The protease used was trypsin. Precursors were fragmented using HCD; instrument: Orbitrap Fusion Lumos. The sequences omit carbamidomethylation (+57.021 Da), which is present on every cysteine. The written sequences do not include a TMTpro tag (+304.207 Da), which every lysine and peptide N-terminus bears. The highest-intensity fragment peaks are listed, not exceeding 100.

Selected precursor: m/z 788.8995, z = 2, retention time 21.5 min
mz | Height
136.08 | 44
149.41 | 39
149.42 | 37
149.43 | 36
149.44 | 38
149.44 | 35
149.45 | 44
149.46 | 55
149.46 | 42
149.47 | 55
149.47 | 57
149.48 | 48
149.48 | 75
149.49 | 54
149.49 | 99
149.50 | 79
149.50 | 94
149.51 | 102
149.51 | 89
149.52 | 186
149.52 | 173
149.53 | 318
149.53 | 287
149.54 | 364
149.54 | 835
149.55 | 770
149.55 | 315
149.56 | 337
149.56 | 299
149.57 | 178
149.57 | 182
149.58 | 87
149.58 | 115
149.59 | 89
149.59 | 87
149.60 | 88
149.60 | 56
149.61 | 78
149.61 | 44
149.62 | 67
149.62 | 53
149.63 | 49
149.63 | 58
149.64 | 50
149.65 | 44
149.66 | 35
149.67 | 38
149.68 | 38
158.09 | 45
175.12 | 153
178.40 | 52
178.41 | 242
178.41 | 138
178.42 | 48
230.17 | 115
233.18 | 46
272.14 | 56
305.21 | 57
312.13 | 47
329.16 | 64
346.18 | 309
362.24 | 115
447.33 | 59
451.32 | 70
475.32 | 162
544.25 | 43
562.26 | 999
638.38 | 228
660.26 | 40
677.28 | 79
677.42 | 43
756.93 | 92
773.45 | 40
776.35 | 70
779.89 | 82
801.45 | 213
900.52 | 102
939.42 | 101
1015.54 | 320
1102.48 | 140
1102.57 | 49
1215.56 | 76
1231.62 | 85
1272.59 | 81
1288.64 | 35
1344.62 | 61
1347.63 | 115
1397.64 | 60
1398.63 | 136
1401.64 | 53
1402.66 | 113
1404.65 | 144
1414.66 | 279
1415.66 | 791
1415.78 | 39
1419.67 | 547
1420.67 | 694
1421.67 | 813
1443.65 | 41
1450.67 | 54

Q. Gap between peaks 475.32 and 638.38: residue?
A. Difference 163.06, in line with tyrosine (Y) (residue mass 163.06).

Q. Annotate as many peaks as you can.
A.
175.12 → y1 +R
346.18 → y3 +GN
562.26 → y5 +SE
677.28 → y6 +D
776.35 → y7 +V
939.42 → y8 +Y
1102.48 → y9 +Y
1215.56 → y10 +L
362.24 → b1 +G
475.32 → b2 +L
638.38 → b3 +Y
801.45 → b4 +Y
900.52 → b5 +V
1015.54 → b6 +D
1102.57 → b7 +S
1231.62 → b8 +E
1288.64 → b9 +G
158.09 → y1-NH3
272.14 → y2-NH3
329.16 → y3-NH3
544.25 → y5-H2O
660.26 → y6-NH3
447.33 → a2
773.45 → a4
779.89 → precursor-H2O^2
136.08 → imm(Y)
305.21 → intact tag

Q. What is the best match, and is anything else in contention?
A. GLYYVDSEGNR, probability 99%

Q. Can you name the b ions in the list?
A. b1, b2, b3, b4, b5, b6, b7, b8 and b9.